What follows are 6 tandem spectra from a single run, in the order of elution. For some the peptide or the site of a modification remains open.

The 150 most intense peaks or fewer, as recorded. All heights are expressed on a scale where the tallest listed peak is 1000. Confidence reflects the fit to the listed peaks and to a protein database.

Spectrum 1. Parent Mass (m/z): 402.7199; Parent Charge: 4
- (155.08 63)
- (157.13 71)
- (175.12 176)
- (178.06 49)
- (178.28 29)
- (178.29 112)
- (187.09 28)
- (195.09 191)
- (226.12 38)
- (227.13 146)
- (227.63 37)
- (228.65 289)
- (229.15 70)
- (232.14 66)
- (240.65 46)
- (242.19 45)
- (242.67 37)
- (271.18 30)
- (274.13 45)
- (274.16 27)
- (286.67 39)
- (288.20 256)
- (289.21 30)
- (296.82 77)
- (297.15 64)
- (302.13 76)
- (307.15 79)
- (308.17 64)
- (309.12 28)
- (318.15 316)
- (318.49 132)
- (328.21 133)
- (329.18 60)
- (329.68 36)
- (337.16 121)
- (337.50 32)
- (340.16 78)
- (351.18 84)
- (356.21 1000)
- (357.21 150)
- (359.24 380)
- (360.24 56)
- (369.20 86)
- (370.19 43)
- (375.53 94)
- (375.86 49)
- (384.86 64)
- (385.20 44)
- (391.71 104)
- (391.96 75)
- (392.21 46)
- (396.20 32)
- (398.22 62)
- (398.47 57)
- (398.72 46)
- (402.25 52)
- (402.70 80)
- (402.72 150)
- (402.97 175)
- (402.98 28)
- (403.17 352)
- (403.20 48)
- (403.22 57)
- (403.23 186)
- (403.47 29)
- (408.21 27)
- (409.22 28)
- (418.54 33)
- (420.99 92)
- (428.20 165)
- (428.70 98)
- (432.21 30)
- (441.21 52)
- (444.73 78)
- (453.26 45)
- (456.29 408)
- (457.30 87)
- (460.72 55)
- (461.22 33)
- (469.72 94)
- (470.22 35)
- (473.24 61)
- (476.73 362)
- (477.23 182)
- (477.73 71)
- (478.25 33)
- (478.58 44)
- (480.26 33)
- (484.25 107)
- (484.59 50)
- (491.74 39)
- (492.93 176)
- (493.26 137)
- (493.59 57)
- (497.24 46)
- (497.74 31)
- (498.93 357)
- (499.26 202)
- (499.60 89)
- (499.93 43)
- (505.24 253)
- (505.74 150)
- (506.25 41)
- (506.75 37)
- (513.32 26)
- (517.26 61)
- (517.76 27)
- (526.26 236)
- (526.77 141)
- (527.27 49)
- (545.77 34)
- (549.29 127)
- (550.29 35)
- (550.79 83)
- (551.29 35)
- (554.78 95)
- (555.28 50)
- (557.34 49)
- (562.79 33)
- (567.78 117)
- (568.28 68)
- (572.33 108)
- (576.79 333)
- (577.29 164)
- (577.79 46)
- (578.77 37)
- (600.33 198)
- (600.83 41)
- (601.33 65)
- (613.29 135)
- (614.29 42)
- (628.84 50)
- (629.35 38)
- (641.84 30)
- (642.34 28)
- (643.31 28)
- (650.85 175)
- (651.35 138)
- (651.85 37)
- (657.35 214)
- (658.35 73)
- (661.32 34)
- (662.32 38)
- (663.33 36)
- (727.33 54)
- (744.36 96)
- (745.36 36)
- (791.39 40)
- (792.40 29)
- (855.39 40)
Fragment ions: 175.12: y1 +R, 288.20: y2 +I, 359.24: y3 +A, 456.29: y4 +P, 228.65: y4++, 557.34: y5 +T, 408.21: y7++ +E[Methyl]D, 550.79: y9++ +ER, 600.33: y10++ +V, 650.85: y11++ +T, 498.93: y13+++ +GH, 308.17: b3 +IGH, 409.22: b4 +T, 526.26: b9++, 351.18: b9+++, 576.79: b10++ +T, 384.86: b10+++, 478.58: b13+++ +PAI, 271.18: y2-NH3, 641.84: y11-H2O++, 517.26: b9-H2O++, 567.78: b10-H2O++, 398.22: parent-H2O++++, 402.72: parent++++, 229.15: y4++ isotope, 289.21: y2 isotope, 360.24: y3 isotope, 385.20: b10+++ isotope, 398.47: parent-H2O++++ isotope, 398.72: parent-H2O++++ 2nd isotope, 402.97: parent++++ isotope, 457.30: y4 isotope, 499.26: y13+++ isotope, 499.60: y13+++ 2nd isotope, 499.93: y13+++ 3rd isotope, 517.76: b9-H2O++ isotope, 526.77: b9++ isotope, 527.27: b9++ 2nd isotope, 551.29: y9++ isotope, 568.28: b10-H2O++ isotope, 577.29: b10++ isotope, 577.79: b10++ 2nd isotope, 600.83: y10++ isotope, 642.34: y11-H2O++ isotope, 651.35: y11++ isotope, 651.85: y11++ 2nd isotope
Sequence: IGHTVERE[Methyl]DTPAIR
Match probability: 0.35
Other possibilities: IGHTVE[Methyl]REDTPAIR (confidence 0.25); IGHTVERED[Methyl]TPAIR (confidence 0.15); IGHTVER[Methyl]EDTPAIR (confidence 0.15)
The doubt is over which residue is modified.

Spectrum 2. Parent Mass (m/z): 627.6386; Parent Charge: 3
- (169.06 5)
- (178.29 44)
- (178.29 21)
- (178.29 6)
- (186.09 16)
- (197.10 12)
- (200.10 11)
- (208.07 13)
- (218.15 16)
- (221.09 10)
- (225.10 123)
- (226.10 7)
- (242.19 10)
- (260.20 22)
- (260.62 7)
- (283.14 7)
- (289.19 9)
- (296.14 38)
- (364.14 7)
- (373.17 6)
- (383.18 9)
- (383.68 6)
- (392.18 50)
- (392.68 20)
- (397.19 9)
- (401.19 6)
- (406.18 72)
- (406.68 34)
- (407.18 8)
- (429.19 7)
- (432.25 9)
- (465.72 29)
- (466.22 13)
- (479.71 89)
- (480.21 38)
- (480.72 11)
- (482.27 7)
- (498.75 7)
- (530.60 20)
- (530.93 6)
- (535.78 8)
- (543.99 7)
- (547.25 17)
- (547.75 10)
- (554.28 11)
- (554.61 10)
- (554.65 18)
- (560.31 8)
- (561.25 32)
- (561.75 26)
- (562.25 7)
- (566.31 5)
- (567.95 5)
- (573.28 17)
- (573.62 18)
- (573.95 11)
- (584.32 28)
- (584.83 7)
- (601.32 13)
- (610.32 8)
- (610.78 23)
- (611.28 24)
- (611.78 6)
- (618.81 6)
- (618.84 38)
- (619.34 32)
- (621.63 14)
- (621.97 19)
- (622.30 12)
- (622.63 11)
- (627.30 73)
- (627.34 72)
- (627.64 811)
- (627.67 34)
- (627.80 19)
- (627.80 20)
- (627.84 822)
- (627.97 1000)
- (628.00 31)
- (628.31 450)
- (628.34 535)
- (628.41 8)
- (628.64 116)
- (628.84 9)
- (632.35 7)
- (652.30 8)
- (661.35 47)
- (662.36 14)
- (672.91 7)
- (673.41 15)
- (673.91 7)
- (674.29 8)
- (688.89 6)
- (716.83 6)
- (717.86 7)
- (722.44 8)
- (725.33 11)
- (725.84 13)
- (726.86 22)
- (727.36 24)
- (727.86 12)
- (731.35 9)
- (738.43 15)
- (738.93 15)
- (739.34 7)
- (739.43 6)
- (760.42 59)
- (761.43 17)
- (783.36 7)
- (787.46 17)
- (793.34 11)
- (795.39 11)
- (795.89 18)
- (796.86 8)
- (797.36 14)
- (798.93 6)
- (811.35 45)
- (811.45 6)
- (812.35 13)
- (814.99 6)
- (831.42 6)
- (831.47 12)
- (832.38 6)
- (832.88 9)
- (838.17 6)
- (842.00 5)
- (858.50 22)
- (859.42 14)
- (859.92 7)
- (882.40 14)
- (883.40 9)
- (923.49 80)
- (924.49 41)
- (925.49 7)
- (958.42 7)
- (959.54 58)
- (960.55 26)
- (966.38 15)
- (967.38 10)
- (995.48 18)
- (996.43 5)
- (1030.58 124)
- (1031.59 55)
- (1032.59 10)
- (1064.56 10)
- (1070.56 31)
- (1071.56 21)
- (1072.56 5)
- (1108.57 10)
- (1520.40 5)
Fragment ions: 218.15: y2 +AK, 289.19: y3 +A, 432.25: y4 +E[Methyl], 560.31: y5 +Q, 661.35: y6 +T, 760.42: y7 +V, 923.49: y8 +Y, 1070.56: y9 +F, 535.78: y9++, 726.86: y13++, 795.39: y14++ +H, 530.60: y14+++, 554.28: y15+++ +A, 859.42: y16++ +G, 573.28: y16+++, 221.09: b2 +YG, 429.19: b4 +AH, 674.29: b7 +GTS, 811.35: b8 +H, 406.18: b8++, 958.42: b9 +F, 479.71: b9++, 561.25: b10++ +Y, 610.78: b11++ +V, 725.33: b13++ +TQ, 796.86: b14++ +E[Methyl], 832.38: b15++ +A, 717.86: y13-H2O++, 793.34: b8-H2O, 652.30: b12-H2O++, 401.19: a4, 783.36: a8, 621.63: parent-H2O+++, 621.97: parent-NH3+++, 627.64: parent+++, 296.14: int(HGT), 373.17: int(TQE[Methyl]), 406.68: b8++ isotope, 407.18: b8++ 2nd isotope, 480.21: b9++ isotope, 480.72: b9++ 2nd isotope, 530.93: y14+++ isotope, 554.61: y15+++ isotope, 561.75: b10++ isotope, 562.25: b10++ 2nd isotope, 573.62: y16+++ isotope, 573.95: y16+++ 2nd isotope, 611.28: b11++ isotope, 611.78: b11++ 2nd isotope, 622.30: parent-NH3+++ isotope, 622.63: parent-NH3+++ 2nd isotope, 662.36: y6 isotope, 725.84: b13++ isotope, 727.36: y13++ isotope, 727.86: y13++ 2nd isotope, 761.43: y7 isotope, 795.89: y14++ isotope, 797.36: b14++ isotope, 812.35: b8 isotope, 832.88: b15++ isotope, 859.92: y16++ isotope, 924.49: y8 isotope, 925.49: y8 2nd isotope, 1071.56: y9 isotope, 1072.56: y9 2nd isotope
Sequence: YGAHGTSHFYVTQE[Methyl]AAK
Match probability: 0.90
Modifications: methylation on E14 | Monoisotopic mass: 1879.8853 Da

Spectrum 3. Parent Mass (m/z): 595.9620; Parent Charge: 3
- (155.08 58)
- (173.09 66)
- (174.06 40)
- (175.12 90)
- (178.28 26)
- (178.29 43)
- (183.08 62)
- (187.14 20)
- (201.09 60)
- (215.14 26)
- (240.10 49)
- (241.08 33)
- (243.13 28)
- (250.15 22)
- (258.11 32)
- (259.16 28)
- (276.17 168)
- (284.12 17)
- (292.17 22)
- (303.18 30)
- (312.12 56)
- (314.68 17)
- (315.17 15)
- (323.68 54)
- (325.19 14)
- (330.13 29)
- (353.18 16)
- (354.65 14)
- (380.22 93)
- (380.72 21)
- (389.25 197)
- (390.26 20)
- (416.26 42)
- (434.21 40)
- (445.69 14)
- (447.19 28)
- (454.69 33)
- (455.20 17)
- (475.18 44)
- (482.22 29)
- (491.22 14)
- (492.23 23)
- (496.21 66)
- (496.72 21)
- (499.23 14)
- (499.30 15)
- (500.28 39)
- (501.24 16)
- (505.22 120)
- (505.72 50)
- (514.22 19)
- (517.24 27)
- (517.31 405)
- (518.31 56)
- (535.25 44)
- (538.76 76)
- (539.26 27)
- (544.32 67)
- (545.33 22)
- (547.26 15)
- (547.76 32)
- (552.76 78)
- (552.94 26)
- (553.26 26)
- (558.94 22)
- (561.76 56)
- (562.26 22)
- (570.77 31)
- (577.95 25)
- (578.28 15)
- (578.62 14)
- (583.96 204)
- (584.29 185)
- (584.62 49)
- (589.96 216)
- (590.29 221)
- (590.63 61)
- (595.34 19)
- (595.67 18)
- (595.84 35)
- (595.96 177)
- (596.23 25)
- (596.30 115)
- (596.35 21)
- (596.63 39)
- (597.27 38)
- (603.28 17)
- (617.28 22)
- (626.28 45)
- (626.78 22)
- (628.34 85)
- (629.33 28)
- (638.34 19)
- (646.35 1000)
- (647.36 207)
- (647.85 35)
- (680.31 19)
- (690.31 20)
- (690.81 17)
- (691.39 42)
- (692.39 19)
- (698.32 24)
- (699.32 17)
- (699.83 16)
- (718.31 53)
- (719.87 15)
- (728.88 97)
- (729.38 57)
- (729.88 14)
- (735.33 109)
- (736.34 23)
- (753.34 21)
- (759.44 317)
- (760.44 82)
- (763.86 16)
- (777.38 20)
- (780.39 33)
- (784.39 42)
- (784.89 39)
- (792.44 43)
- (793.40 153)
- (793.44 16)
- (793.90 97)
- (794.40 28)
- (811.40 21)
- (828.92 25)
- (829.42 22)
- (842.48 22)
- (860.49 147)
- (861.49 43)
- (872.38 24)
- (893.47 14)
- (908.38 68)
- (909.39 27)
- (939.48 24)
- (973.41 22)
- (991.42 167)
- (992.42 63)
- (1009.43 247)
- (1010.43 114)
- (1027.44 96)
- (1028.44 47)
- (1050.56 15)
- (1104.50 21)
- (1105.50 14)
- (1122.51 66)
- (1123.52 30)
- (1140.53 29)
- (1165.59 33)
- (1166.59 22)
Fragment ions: 175.12: y1 +R, 276.17: y2 +T, 389.25: y3 +I, 517.31: y4 +Q, 259.16: y4++, 646.35: y5 +E, 323.68: y5++, 759.44: y6 +I, 380.22: y6++, 860.49: y7 +T, 1050.56: y8 +W[Trp->Kynurenin], 1165.59: y9 +D, 728.88: y11++ +YK, 793.40: y12++ +E, 828.92: y13++ +A, 201.09: b2 +EA, 330.13: b3 +E, 1027.44: b8, 514.22: b8++, 1140.53: b9 +I, 570.77: b9++, 499.30: y4-H2O, 500.28: y4-NH3, 250.15: y4-H2O++, 628.34: y5-H2O, 629.33: y5-NH3, 314.68: y5-H2O++, 315.17: y5-NH3++, 842.48: y7-H2O, 638.34: y10-H2O++, 719.87: y11-H2O++, 784.39: y12-H2O++, 183.08: b2-H2O, 312.12: b3-H2O, 475.18: b4-H2O, 603.28: b5-H2O, 718.31: b6-H2O, 908.38: b7-H2O, 454.69: b7-H2O++, 1009.43: b8-H2O, 505.22: b8-H2O++, 1122.51: b9-H2O, 561.76: b9-H2O++, 626.28: b10-H2O++, 690.31: b11-H2O++, 173.09: a2, 589.96: parent-H2O+++, 595.96: parent+++, 187.14: int(TI-CO), 215.14: int(TI), 240.10: int(EQ-H2O), 243.13: int(IE), 258.11: int(EQ), 292.17: int(YK), 434.21: int(KDW[Trp->Kynurenin]), 535.25: int(KDW[Trp->Kynurenin]T), 597.27: int(YKDW[Trp->Kynurenin]), 380.72: y6++ isotope, 390.26: y3 isotope, 455.20: b7-H2O++ isotope, 505.72: b8-H2O++ isotope, 518.31: y4 isotope, 562.26: b9-H2O++ isotope, 590.29: parent-H2O+++ isotope, 590.63: parent-H2O+++ 2nd isotope, 596.30: parent+++ isotope, 596.63: parent+++ 2nd isotope, 626.78: b10-H2O++ isotope, 647.36: y5 isotope, 690.81: b11-H2O++ isotope, 729.38: y11++ isotope, 729.88: y11++ 2nd isotope, 760.44: y6 isotope, 784.89: y12-H2O++ isotope, 793.90: y12++ isotope, 794.40: y12++ 2nd isotope, 829.42: y13++ isotope, 861.49: y7 isotope, 909.39: b7-H2O isotope, 1010.43: b8-H2O isotope, 1028.44: b8 isotope, 1123.52: b9-H2O isotope, 1166.59: y9 isotope
Sequence: EAEYKDW[Trp->Kynurenin]TIEQITR
Match probability: 0.90
Modifications: oxidation to kynurenine on W7 | Monoisotopic mass: 1784.8581 Da

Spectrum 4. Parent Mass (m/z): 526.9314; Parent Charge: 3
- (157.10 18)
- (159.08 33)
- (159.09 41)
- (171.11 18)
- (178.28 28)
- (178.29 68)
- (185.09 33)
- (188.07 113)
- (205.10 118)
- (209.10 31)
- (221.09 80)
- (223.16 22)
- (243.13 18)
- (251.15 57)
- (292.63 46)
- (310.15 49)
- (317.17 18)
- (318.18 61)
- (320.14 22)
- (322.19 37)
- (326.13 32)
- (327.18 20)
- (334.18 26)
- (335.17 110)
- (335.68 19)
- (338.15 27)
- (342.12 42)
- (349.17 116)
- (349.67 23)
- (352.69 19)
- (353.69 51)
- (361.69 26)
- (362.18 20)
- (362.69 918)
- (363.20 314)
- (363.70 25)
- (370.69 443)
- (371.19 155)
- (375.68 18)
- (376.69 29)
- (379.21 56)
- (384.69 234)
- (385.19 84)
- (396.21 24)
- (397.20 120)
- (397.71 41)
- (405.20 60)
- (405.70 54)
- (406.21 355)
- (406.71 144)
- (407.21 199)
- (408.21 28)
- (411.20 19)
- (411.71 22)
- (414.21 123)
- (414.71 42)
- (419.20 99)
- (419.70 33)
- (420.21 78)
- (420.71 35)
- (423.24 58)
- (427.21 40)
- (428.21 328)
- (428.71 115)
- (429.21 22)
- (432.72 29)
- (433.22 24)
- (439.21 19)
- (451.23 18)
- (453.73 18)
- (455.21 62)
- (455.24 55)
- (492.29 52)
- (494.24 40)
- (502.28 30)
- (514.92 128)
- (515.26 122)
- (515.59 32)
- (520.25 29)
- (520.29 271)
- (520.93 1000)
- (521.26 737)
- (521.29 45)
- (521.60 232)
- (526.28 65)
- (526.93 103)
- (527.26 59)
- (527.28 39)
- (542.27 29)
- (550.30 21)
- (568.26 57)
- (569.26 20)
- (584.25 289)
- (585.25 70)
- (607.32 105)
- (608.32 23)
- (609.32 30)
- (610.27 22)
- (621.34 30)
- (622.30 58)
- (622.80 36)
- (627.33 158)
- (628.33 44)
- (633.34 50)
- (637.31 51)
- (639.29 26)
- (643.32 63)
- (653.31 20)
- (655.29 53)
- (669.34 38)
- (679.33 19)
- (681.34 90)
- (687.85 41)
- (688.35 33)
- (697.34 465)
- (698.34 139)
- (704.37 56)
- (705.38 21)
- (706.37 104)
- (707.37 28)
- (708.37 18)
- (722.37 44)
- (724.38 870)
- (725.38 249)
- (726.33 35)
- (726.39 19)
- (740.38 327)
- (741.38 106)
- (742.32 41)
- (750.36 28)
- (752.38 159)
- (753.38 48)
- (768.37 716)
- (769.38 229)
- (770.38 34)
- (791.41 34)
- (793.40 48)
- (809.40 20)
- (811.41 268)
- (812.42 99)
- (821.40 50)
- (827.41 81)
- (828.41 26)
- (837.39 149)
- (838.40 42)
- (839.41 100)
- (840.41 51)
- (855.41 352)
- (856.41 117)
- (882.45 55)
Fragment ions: 205.10: y1 +W, 318.18: y2 +I, 455.24: y3 +H, 627.33: y5 +TA, 724.38: y6 +P, 362.69: y6++, 811.41: y7 +S, 406.21: y7++, 882.45: y8 +A, 342.12: b3 +M[Oxidation]GH, 455.21: b4 +I, 584.25: b5 +E, 292.63: b5++, 697.34: b6 +L, 349.17: b6++, 768.37: b7 +A, 384.69: b7++, 855.41: b8 +S, 428.21: b8++, 687.85: b13++, 609.32: y5-H2O, 706.37: y6-H2O, 353.69: y6-H2O++, 793.40: y7-H2O, 397.20: y7-H2O++, 432.72: y8-H2O++, 520.25: b5-CH4SO, 633.34: b6-CH4SO, 679.33: b6-H2O, 704.37: b7-CH4SO, 750.36: b7-H2O, 375.68: b7-H2O++, 791.41: b8-CH4SO, 837.39: b8-H2O, 419.20: b8-H2O++, 622.30: b12-H2O++, 427.21: a4, 669.34: a6, 740.38: a7, 827.41: a8, 520.93: parent-H2O+++, 526.93: parent+++, 157.10: int(SP-CO), 159.08: int(AS), 185.09: int(SP), 209.10: int(AH), 223.16: int(HI-CO), 243.13: int(IE), 251.15: int(HI), 310.15: int(TAH), 322.19: int(AHI), 407.21: int(PTAH), 423.24: int(TAHI), 520.29: int(PTAHI), 159.09: imm W, 349.67: b6++ isotope, 363.20: y6++ isotope, 363.70: y6++ 2nd isotope, 385.19: b7++ isotope, 397.71: y7-H2O++ isotope, 406.71: y7++ isotope, 408.21: int(PTAH) isotope, 419.70: b8-H2O++ isotope, 428.71: b8++ isotope, 429.21: b8++ 2nd isotope, 433.22: y8-H2O++ isotope, 521.26: parent-H2O+++ isotope, 521.29: int(PTAHI) isotope, 521.60: parent-H2O+++ 2nd isotope, 527.26: parent+++ isotope, 585.25: b5 isotope, 622.80: b12-H2O++ isotope, 628.33: y5 isotope, 688.35: b13++ isotope, 698.34: b6 isotope, 705.38: b7-CH4SO isotope, 707.37: y6-H2O isotope, 708.37: y6-H2O 2nd isotope, 725.38: y6 isotope, 726.39: y6 2nd isotope, 741.38: a7 isotope, 769.38: b7 isotope, 770.38: b7 2nd isotope, 812.42: y7 isotope, 828.41: a8 isotope, 838.40: b8-H2O isotope, 856.41: b8 isotope
Sequence: M[Oxidation]GHIELASPTAHIW
Match probability: 0.95
Modifications: oxidation on M1 | Monoisotopic mass: 1577.7660 Da | Specificity: one end was not made by the enzyme

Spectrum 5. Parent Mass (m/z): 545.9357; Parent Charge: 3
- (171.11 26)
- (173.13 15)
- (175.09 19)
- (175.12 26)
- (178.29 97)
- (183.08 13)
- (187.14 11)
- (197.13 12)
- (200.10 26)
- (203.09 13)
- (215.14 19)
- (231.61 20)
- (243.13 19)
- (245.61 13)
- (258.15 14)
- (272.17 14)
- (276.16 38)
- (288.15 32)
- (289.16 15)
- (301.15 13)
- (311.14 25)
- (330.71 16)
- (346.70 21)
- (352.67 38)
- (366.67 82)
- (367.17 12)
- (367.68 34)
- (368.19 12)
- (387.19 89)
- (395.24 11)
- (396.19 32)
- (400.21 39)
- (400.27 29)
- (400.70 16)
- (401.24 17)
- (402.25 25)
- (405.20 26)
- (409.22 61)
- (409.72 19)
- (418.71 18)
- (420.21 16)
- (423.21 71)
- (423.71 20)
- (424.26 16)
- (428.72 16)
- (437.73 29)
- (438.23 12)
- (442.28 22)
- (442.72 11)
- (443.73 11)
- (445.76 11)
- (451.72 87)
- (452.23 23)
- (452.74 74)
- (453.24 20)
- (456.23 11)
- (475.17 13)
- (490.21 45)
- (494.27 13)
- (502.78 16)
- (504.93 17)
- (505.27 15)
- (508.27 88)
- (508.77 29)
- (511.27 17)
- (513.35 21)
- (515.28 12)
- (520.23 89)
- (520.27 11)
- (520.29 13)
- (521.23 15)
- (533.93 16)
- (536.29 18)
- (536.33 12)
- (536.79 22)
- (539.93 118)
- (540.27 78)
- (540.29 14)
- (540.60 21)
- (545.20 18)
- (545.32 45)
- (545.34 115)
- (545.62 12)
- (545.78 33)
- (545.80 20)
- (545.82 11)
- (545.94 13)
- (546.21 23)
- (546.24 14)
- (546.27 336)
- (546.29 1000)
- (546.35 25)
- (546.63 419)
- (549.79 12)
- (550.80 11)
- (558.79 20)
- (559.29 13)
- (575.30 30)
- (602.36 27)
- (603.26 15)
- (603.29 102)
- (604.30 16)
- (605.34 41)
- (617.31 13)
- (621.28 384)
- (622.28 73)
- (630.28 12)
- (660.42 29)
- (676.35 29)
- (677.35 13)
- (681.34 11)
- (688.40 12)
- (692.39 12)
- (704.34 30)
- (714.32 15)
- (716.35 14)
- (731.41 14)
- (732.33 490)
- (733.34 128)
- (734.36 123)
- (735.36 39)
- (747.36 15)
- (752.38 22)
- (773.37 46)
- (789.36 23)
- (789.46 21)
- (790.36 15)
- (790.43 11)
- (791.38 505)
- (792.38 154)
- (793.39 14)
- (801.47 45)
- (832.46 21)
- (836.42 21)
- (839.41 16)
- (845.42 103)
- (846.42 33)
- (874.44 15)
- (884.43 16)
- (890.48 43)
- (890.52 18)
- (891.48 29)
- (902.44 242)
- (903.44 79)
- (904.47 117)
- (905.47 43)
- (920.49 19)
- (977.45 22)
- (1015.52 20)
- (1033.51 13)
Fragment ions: 276.16: y2 +EK, 405.20: y3 +E, 520.23: y4 +D, 621.28: y5 +T, 311.14: y5++, 734.36: y6 +L, 367.68: y6++, 791.38: y7 +G, 396.19: y7++, 904.47: y8 +L, 452.74: y8++, 1033.51: y9 +E, 490.21: b3 +DRW[Dioxidation], 245.61: b3++, 603.29: b4 +L, 732.33: b5 +E, 366.67: b5++, 845.42: b6 +L, 423.21: b6++, 902.44: b7 +G, 451.72: b7++, 1015.52: b8 +L, 508.27: b8++, 558.79: b9++ +T, 258.15: y2-H2O, 387.19: y3-H2O, 603.26: y5-H2O, 716.35: y6-H2O, 773.37: y7-H2O, 443.73: y8-H2O++, 752.38: y12-NH3++, 714.32: b5-H2O, 884.43: b7-H2O, 442.72: b7-H2O++, 549.79: b9-H2O++, 575.30: a4, 704.34: a5, 874.44: a7, 539.93: parent-H2O+++, 545.94: parent+++, 171.11: int(LG), 187.14: int(LT-CO), 197.13: int(LT-H2O), 215.14: int(LT), 243.13: int(LE), 475.17: int(TDEE), 617.31: int(RW[Dioxidation]LE), 367.17: b5++ isotope, 368.19: y6++ isotope, 423.71: b6++ isotope, 452.23: b7++ isotope, 453.24: y8++ isotope, 508.77: b8++ isotope, 521.23: y4 isotope, 540.27: parent-H2O+++ isotope, 540.60: parent-H2O+++ 2nd isotope, 559.29: b9++ isotope, 604.30: b4 isotope, 622.28: y5 isotope, 733.34: b5 isotope, 735.36: y6 isotope, 792.38: y7 isotope, 793.39: y7 2nd isotope, 846.42: b6 isotope, 903.44: b7 isotope, 905.47: y8 isotope
Sequence: DRW[Dioxidation]LELGLTDEEK
Match probability: 0.85
Other possibilities: other (confidence 0.15)
Modifications: dioxidation on W3 | Monoisotopic mass: 1634.7788 Da

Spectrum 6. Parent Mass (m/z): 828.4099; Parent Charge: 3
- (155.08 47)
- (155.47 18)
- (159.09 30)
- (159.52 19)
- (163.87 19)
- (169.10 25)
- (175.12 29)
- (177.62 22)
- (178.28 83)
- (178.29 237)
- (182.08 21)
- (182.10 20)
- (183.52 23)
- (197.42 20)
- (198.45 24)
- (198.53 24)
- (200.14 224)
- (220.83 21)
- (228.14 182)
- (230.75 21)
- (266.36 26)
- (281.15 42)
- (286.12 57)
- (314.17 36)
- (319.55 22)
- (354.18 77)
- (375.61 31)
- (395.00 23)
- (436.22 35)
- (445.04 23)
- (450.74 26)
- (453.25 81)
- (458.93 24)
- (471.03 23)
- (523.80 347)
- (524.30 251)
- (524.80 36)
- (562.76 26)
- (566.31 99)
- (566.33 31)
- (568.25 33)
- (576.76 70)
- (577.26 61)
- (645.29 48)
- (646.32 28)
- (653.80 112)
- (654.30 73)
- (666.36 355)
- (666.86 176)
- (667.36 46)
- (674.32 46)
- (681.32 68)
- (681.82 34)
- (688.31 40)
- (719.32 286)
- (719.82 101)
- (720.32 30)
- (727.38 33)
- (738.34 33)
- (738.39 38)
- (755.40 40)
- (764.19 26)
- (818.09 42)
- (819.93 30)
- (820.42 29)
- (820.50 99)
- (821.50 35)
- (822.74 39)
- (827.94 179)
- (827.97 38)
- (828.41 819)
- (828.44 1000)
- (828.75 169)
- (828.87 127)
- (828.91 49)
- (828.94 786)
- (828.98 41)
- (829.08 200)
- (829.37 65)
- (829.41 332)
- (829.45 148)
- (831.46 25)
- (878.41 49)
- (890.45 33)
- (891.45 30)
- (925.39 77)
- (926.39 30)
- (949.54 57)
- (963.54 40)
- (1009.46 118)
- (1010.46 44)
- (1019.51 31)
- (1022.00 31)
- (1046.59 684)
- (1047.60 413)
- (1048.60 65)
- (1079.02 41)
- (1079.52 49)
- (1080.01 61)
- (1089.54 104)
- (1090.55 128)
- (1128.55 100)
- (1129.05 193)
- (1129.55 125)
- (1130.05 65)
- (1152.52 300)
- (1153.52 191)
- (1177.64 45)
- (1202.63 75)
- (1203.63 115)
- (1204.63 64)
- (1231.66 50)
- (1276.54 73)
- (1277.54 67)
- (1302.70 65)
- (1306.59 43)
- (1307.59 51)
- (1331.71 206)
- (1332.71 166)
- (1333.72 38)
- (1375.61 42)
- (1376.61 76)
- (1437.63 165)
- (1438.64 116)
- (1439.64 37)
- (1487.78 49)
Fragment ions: 820.50: y7, 949.54: y8 +E, 1046.59: y9 +P, 523.80: y9++, 1177.64: y10 +M, 1331.71: y12 +PG, 666.36: y12++, 1079.02: y19++, 1128.55: y20++ +V, 228.14: b2 +NI, 878.41: b8, 1009.46: b9 +M, 1152.52: b10 +E[Methyl], 576.76: b10++, 1306.59: b12 +PG, 653.80: b12++, 1437.63: b13 +M, 719.32: b13++, 568.25: b10-NH3++, 645.29: b12-NH3++, 200.14: a2, 822.74: parent-NH3+++, 828.41: parent+++, 155.08: int(PG), 286.12: int(PGM), 674.32: int(PESFNV), 524.30: y9++ isotope, 524.80: y9++ 2nd isotope, 577.26: b10++ isotope, 654.30: b12++ isotope, 666.86: y12++ isotope, 667.36: y12++ 2nd isotope, 719.82: b13++ isotope, 720.32: b13++ 2nd isotope, 821.50: y7 isotope, 828.75: parent+++ isotope, 1010.46: b9 isotope, 1047.60: y9 isotope, 1048.60: y9 2nd isotope, 1079.52: y19++ isotope, 1080.01: y19++ 2nd isotope, 1129.05: y20++ isotope, 1129.55: y20++ 2nd isotope, 1130.05: y20++ 3rd isotope, 1153.52: b10 isotope, 1307.59: b12 isotope, 1332.71: y12 isotope, 1333.72: y12 2nd isotope, 1438.64: b13 isotope, 1439.64: b13 2nd isotope
Sequence: NIVDGNHQME[Methyl]PGMPESFNVLLK
Match probability: 0.40
Other possibilities: other (confidence 0.60)

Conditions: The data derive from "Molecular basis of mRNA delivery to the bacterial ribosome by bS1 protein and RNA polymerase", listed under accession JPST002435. The material is from Escherichia coli. Proteins were subjected to digestion with trypsin. Fragmentation was carried out by HCD, with Orbitrap Fusion Lumos as the instrument.